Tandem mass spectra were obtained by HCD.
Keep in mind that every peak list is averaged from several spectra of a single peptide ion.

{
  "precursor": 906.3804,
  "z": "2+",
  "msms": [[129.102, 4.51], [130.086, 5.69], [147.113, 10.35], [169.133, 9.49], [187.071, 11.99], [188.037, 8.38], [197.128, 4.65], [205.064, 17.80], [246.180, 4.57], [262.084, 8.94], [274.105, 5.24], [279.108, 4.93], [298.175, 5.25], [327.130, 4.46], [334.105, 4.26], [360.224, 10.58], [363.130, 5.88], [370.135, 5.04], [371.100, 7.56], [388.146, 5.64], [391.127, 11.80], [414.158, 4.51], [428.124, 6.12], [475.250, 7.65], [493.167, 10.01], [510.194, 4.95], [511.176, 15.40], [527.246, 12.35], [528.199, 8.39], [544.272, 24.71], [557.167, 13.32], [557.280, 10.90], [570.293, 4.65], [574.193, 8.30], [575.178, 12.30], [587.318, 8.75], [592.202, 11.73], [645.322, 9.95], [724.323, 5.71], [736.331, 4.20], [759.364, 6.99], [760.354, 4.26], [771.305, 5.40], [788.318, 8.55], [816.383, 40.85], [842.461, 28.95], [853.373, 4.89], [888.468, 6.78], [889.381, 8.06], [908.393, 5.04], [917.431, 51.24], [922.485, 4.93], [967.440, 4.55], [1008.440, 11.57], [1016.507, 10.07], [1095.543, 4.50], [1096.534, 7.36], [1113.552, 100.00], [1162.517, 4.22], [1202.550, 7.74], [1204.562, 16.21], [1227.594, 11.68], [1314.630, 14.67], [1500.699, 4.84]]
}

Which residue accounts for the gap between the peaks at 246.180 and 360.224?
Gap 114.044: asparagine (N), residue mass 114.043.

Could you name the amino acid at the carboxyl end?
The residue is lysine (K).

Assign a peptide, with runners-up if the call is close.
#1 G(+15.99)MGESNPVTGN(+15.99)TC(+57.02)DNVK | secure, 99%

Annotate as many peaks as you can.
205.06: b2+, 575.18: b6-NH3+, 391.13: b4+, 592.20: b6+, 360.22: y3+, 147.11: y1+, 262.08: b3+, 788.32: b8+, 574.19: b6-H2O+, 1202.55: y11-H2O+, 475.25: y4+, 363.13: a4+, 130.09: y1-NH3+, 388.15: GESN internal, 298.18: PVT internal, 274.11: GES internal, 246.18: y2+, 129.10: y1-H2O+, 736.33: y6+

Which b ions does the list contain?
b2, b3, b4, b6 and b8.

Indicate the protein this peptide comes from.
Outer membrane protein A (ompA, P0A910), residues 299 to 315.

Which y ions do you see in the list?
y1, y2, y3, y4 and y6.